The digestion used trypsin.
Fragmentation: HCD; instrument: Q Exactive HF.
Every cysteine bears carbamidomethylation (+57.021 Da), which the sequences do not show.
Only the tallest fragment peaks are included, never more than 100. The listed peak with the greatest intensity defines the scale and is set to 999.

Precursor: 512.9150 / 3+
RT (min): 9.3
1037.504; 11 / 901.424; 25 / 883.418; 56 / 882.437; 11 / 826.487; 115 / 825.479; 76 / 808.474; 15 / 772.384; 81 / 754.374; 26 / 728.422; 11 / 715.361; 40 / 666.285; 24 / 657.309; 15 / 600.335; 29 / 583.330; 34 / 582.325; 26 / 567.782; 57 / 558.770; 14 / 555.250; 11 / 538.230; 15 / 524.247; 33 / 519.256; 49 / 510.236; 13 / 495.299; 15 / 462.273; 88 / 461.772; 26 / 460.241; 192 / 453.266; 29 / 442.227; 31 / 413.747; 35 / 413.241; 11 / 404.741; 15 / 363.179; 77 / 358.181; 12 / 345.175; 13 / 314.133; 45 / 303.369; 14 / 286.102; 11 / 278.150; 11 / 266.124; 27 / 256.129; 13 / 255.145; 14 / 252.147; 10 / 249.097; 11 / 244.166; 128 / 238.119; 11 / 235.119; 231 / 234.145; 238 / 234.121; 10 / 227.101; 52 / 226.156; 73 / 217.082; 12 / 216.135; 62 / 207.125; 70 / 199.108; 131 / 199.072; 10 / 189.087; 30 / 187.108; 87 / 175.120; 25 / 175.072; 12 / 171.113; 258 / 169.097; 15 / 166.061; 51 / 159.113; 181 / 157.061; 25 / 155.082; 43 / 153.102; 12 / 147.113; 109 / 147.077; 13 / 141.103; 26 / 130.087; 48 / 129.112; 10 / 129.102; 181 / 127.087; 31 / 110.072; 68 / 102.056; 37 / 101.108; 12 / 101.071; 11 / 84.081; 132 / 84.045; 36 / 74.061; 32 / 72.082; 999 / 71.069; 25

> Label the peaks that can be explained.
147.113 = y1 | 74.061 = y1²⁺ | 234.145 = y2 | 460.241 = y4 | 715.361 = y7 | 772.384 = y8 | 1037.504 = y10 | 519.256 = y10²⁺ | 567.782 = y11²⁺ | 187.108 = b2 | 129.102 = y1-H2O | 130.087 = y1-NH3 | 216.135 = y2-H2O | 345.175 = y3-H2O | 442.227 = y4-H2O | 754.374 = y8-H2O | 882.437 = y9-H2O | 883.418 = y9-NH3 | 169.097 = b2-H2O | 256.129 = b3-H2O | 901.424 = b9-H2O | 159.113 = a2 | 127.087 = GP-CO internal | 147.077 = SS-CO internal | 155.082 = GP internal | 157.061 = SS-H2O internal | 171.113 = TP-CO internal | 175.072 = SS internal | 189.087 = SE-CO internal | 199.072 = SE-H2O internal | 199.108 = TP internal | 207.125 = PH-CO internal | 217.082 = SE internal | 227.101 = EP internal | 235.119 = PH internal | 266.124 = HQ internal | 314.133 = SEP internal | 363.179 = PHQ internal | 72.082 = V immonium | 84.045 = E-H2O immonium | 84.081 = K-NH3 immonium | 101.071 = Q immonium | 101.108 = K immonium | 102.056 = E immonium | 110.072 = H immonium

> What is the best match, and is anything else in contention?
#1 VSSEPHQGPGTPESK [secure]